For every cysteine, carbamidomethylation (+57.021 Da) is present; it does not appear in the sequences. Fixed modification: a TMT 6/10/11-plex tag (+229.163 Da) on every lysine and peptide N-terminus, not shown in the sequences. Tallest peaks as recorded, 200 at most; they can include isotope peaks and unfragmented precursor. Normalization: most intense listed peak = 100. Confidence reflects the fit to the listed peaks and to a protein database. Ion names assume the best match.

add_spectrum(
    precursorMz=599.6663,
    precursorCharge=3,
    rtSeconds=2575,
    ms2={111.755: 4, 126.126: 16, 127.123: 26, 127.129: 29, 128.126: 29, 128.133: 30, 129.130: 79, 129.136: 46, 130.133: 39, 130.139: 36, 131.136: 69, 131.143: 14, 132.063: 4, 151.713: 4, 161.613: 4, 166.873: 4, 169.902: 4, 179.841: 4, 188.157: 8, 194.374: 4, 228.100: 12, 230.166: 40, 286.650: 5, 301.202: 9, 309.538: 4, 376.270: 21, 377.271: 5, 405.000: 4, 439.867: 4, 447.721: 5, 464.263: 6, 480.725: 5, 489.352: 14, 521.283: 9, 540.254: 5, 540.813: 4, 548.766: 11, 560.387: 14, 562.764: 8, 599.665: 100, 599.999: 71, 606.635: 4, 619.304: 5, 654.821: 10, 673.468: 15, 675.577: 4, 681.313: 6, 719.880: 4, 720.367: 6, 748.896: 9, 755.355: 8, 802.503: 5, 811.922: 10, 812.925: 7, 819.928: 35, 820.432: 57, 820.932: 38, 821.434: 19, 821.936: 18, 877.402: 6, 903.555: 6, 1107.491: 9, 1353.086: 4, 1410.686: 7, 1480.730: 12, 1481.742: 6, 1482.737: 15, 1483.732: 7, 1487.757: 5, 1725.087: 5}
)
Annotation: 126.126 (reporter ion), 127.123 (reporter ion), 127.129 (reporter ion), 128.126 (reporter ion), 128.133 (reporter ion), 129.130 (reporter ion), 129.136 (reporter ion), 130.133 (reporter ion), 130.139 (reporter ion), 131.136 (reporter ion), 131.143 (reporter ion), 230.166 (intact tag), 301.202 (b1), 376.270 (y1), 377.271 (y1 isotope), 447.721 (b6++), 464.263 (b2), 489.352 (y2), 521.283 (b3), 560.387 (y3), 562.764 (b8++), 599.665 (parent+++), 599.999 (parent+++ isotope), 619.304 (b9++), 654.821 (b10++), 673.468 (y4), 681.313 (b4), 748.896 (y11++), 802.503 (y5), 877.402 (b6-NH3), 903.555 (y6), 1107.491 (b8-NH3)
Sequence: AYGCGRTELAIK
How sure: 99%
Modified residues: only the fixed ones | Formula: C73[13C]8H135N19[15N]2O22S | Calculated monoisotopic mass: 1796.0020 Da | Error: -13.9 ppm | Share of listed intensity explained: 68% | Bonds covered: 10 of 11 | Species: Mus musculus | Observed mass: 1795.977 Da | Residues the ladder does not order: G5-R6

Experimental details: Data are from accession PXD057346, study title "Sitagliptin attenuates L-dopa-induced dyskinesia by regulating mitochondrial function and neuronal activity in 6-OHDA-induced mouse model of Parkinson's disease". The origin of the sample is Mus musculus. Experimental condition: run type: fraction series; material: striatum; mixed conditions: vehicle + L-dopa and sitagliptin + L-dopa; fraction: fraction 07. The proteins had been digested by trypsin. The instrument in this experiment was Orbitrap Exploris 240; ions were fragmented by HCD.